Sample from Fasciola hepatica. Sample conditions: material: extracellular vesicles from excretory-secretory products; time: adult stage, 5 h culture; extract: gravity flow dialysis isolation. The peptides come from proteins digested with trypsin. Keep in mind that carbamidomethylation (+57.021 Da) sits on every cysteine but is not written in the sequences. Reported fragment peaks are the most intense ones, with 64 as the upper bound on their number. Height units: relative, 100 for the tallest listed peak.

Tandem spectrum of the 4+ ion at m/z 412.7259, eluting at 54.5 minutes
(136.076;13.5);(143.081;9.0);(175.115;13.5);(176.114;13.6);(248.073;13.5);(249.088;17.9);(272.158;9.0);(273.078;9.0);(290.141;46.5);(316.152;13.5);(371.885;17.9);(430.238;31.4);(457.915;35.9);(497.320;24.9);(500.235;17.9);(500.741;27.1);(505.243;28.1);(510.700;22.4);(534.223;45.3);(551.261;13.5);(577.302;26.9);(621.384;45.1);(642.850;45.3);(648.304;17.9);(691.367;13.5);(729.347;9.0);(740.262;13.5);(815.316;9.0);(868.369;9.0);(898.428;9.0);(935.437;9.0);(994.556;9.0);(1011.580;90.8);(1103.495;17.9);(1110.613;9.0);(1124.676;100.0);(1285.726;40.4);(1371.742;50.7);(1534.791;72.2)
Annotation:
621.384 → y(5)
1011.580 → y(8)
1124.676 → y(9)
642.850 → y(10)^2
1371.742 → y(11)
457.915 → y(11)^3
1534.791 → y(12)
994.556 → y(8)-NH3
505.243 → b(8)-H2O^2
136.076 → Imm-Y
Top candidate: IYSCIAYRPHVLR
Assignment confidence: 0.99
Modified residues: only the fixed ones; Error: +1.8 ppm; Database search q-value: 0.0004; Protein: WD domain, G-beta repeat protein (D915_003049, A0A4E0REV5); Location: 117-129; Residues whose order the peaks leave open: A6-R8, P9-R13